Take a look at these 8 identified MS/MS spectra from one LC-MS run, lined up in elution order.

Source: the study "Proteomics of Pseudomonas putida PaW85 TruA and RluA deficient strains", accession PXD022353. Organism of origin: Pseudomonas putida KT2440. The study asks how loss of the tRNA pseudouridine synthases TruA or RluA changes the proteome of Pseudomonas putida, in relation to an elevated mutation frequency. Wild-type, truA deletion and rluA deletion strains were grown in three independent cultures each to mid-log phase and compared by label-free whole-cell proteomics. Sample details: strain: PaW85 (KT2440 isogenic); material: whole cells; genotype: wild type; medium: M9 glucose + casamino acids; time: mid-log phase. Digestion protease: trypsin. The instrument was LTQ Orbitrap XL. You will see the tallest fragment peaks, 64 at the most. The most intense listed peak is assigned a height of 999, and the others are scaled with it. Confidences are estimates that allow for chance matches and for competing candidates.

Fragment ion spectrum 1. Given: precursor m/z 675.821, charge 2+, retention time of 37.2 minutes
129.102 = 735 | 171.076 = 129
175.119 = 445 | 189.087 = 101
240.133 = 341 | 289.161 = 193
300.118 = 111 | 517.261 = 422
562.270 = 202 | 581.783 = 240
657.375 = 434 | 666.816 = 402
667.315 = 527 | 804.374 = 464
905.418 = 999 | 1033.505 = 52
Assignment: STEKTNQSWGGR
ID confidence: 99%
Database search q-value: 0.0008; Order taken from the database: S1-T2, N6-Q7, S8-W9
Peak assignments:
129.102 = 735 n/a | 171.076 = 129 b2-18
175.119 = 445 y1 | 189.087 = 101 b2
240.133 = 341 n/a | 289.161 = 193 y3
300.118 = 111 b3-18 | 517.261 = 422 y9^2+
562.270 = 202 y5 | 581.783 = 240 y10^2+
657.375 = 434 n/a | 666.816 = 402 precursor-18^2+
667.315 = 527 precursor-17^2+ | 804.374 = 464 y7
905.418 = 999 y8 | 1033.505 = 52 y9

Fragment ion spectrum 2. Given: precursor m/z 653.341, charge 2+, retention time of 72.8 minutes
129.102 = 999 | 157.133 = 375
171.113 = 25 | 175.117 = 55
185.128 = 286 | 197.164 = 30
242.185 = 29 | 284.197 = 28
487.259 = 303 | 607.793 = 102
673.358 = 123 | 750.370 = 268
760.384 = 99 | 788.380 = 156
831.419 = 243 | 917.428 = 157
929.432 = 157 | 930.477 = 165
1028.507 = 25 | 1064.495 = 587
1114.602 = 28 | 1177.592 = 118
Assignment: KIFEDSVPTNR
ID confidence: 99%
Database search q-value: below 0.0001; Order taken from the database: K1-I2, S6-V7, P8-N10
Peak assignments:
129.102 = 999 n/a | 157.133 = 375 n/a
171.113 = 25 n/a | 175.117 = 55 y1
185.128 = 286 n/a | 197.164 = 30 n/a
242.185 = 29 b2 | 284.197 = 28 n/a
487.259 = 303 y4 | 607.793 = 102 n/a
673.358 = 123 y6 | 750.370 = 268 n/a
760.384 = 99 n/a | 788.380 = 156 y7
831.419 = 243 n/a | 917.428 = 157 y8
929.432 = 157 n/a | 930.477 = 165 n/a
1028.507 = 25 n/a | 1064.495 = 587 y9
1114.602 = 28 n/a | 1177.592 = 118 n/a

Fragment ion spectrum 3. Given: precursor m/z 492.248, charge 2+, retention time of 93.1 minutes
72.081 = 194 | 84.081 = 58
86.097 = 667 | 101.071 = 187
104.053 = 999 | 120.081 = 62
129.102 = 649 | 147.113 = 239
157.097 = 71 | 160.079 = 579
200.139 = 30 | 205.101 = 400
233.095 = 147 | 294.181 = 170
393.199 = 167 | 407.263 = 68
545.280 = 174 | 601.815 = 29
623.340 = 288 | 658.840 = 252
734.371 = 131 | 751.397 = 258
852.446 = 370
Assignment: MTQSELFK
ID confidence: 99%
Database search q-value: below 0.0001; Order taken from the database: S4-E5
Peak assignments:
72.081 = 194 n/a | 84.081 = 58 Imm-K-17
86.097 = 667 Imm-L/I | 101.071 = 187 Imm-Q
104.053 = 999 Imm-M | 120.081 = 62 Imm-F
129.102 = 649 y1-18 | 147.113 = 239 y1
157.097 = 71 n/a | 160.079 = 579 n/a
200.139 = 30 n/a | 205.101 = 400 a2
233.095 = 147 b2 | 294.181 = 170 y2
393.199 = 167 n/a | 407.263 = 68 y3
545.280 = 174 n/a | 601.815 = 29 n/a
623.340 = 288 y5 | 658.840 = 252 n/a
734.371 = 131 y6-17 | 751.397 = 258 y6
852.446 = 370 y7

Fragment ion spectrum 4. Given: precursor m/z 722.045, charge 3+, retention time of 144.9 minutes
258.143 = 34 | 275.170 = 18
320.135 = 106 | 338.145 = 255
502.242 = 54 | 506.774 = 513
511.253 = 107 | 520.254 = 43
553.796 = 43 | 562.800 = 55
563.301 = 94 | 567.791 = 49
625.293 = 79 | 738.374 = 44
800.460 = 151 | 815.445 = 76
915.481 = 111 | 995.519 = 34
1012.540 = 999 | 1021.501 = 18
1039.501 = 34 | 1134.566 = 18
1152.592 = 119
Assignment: EAHPKPFMTLPDGQNLIQK
ID confidence: 90%
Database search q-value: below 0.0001; Order taken from the database: E1-H3, P4-T9, G13-I17, Q18-K19
Peak assignments:
258.143 = 34 y2-17 | 275.170 = 18 y2
320.135 = 106 b3-18 | 338.145 = 255 b3
502.242 = 54 n/a | 506.774 = 513 y9^2+
511.253 = 107 b9-18^2+ | 520.254 = 43 b9^2+
553.796 = 43 n/a | 562.800 = 55 n/a
563.301 = 94 n/a | 567.791 = 49 b10-18^2+
625.293 = 79 int(PDGQNL) | 738.374 = 44 n/a
800.460 = 151 y7 | 815.445 = 76 n/a
915.481 = 111 y8 | 995.519 = 34 y9-17
1012.540 = 999 y9 | 1021.501 = 18 n/a
1039.501 = 34 b9 | 1134.566 = 18 b10-18
1152.592 = 119 b10

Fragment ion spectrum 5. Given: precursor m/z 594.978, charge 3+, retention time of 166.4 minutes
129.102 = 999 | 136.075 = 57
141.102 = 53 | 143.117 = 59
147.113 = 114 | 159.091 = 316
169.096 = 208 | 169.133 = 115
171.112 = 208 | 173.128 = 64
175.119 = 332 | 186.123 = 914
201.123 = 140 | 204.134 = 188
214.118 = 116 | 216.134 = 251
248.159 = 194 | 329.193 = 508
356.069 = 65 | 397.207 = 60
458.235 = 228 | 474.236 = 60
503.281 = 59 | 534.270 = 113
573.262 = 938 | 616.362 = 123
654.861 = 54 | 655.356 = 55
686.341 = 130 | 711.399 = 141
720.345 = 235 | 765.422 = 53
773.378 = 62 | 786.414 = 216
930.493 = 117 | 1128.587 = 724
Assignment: VPAEVLSSLNSIDEPGR
ID confidence: 90%
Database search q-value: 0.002; Order taken from the database: V1-E4, V5-N10, P15-G16
Peak assignments:
129.102 = 999 n/a | 136.075 = 57 n/a
141.102 = 53 n/a | 143.117 = 59 n/a
147.113 = 114 n/a | 159.091 = 316 n/a
169.096 = 208 n/a | 169.133 = 115 a2
171.112 = 208 n/a | 173.128 = 64 n/a
175.119 = 332 y1 | 186.123 = 914 n/a
201.123 = 140 n/a | 204.134 = 188 n/a
214.118 = 116 n/a | 216.134 = 251 n/a
248.159 = 194 n/a | 329.193 = 508 y3
356.069 = 65 n/a | 397.207 = 60 b4
458.235 = 228 y4 | 474.236 = 60 n/a
503.281 = 59 n/a | 534.270 = 113 n/a
573.262 = 938 y5 | 616.362 = 123 n/a
654.861 = 54 n/a | 655.356 = 55 n/a
686.341 = 130 y6 | 711.399 = 141 n/a
720.345 = 235 n/a | 765.422 = 53 n/a
773.378 = 62 y7 | 786.414 = 216 n/a
930.493 = 117 n/a | 1128.587 = 724 n/a

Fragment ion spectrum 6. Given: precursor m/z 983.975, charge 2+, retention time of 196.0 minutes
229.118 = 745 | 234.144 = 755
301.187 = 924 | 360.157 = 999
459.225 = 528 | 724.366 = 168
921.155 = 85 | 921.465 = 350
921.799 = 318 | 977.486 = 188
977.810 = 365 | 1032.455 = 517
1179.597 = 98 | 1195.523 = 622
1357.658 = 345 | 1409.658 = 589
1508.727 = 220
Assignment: DLMVVTLYSEAQNSDPGK
ID confidence: 90%
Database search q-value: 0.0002; Order taken from the database: D1-L2, T6-L7, S9-D15, P16-K18
Peak assignments:
229.118 = 745 b2 | 234.144 = 755 n/a
301.187 = 924 y3 | 360.157 = 999 b3
459.225 = 528 b4 | 724.366 = 168 n/a
921.155 = 85 n/a | 921.465 = 350 n/a
921.799 = 318 n/a | 977.486 = 188 n/a
977.810 = 365 n/a | 1032.455 = 517 y10
1179.597 = 98 n/a | 1195.523 = 622 y11
1357.658 = 345 n/a | 1409.658 = 589 y13
1508.727 = 220 y14

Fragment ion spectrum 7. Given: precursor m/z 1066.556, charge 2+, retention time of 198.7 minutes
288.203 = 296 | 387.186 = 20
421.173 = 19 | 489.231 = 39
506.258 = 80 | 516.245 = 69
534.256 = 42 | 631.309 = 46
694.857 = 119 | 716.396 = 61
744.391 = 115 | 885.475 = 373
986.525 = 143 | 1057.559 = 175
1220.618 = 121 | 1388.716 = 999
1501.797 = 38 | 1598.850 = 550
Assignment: LGSEFPLPAYATPGSAGLDLR
ID confidence: 90%
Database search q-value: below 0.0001; Order taken from the database: L1-E4, P8-A9, P13-D19, L20-R21
Peak assignments:
288.203 = 296 y2 | 387.186 = 20 b4
421.173 = 19 int(GSEF) | 489.231 = 39 n/a
506.258 = 80 a5 | 516.245 = 69 b5-18
534.256 = 42 b5 | 631.309 = 46 b6
694.857 = 119 y14^2+ | 716.396 = 61 a7
744.391 = 115 b7 | 885.475 = 373 y9
986.525 = 143 y10 | 1057.559 = 175 y11
1220.618 = 121 y12 | 1388.716 = 999 y14
1501.797 = 38 y15 | 1598.850 = 550 y16

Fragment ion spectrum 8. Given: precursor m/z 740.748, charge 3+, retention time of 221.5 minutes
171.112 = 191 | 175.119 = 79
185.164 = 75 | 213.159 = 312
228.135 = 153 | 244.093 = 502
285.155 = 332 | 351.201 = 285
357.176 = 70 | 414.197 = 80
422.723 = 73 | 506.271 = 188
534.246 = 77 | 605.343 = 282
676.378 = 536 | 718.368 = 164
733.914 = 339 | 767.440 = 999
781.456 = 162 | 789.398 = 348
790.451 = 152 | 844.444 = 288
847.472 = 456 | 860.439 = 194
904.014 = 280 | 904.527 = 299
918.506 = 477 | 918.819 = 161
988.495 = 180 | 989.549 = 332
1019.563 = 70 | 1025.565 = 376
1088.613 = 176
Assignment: GINELNIGHALVAHALFVGFK
ID confidence: 99%
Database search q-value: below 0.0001; Order taken from the database: G1-I2, G8-L11, A15-V18, G19-K21
Peak assignments:
171.112 = 191 b2 | 175.119 = 79 n/a
185.164 = 75 int(LV-28) | 213.159 = 312 int(LV)
228.135 = 153 int(IN) | 244.093 = 502 int(NE)
285.155 = 332 b3 | 351.201 = 285 y3
357.176 = 70 int(INE) | 414.197 = 80 b4
422.723 = 73 n/a | 506.271 = 188 n/a
534.246 = 77 n/a | 605.343 = 282 n/a
676.378 = 536 n/a | 718.368 = 164 n/a
733.914 = 339 y14^2+ | 767.440 = 999 n/a
781.456 = 162 y7 | 789.398 = 348 n/a
790.451 = 152 y15^2+ | 844.444 = 288 n/a
847.472 = 456 y16^2+ | 860.439 = 194 n/a
904.014 = 280 y17^2+ | 904.527 = 299 n/a
918.506 = 477 y8 | 918.819 = 161 n/a
988.495 = 180 n/a | 989.549 = 332 y9
1019.563 = 70 n/a | 1025.565 = 376 y19^2+
1088.613 = 176 y10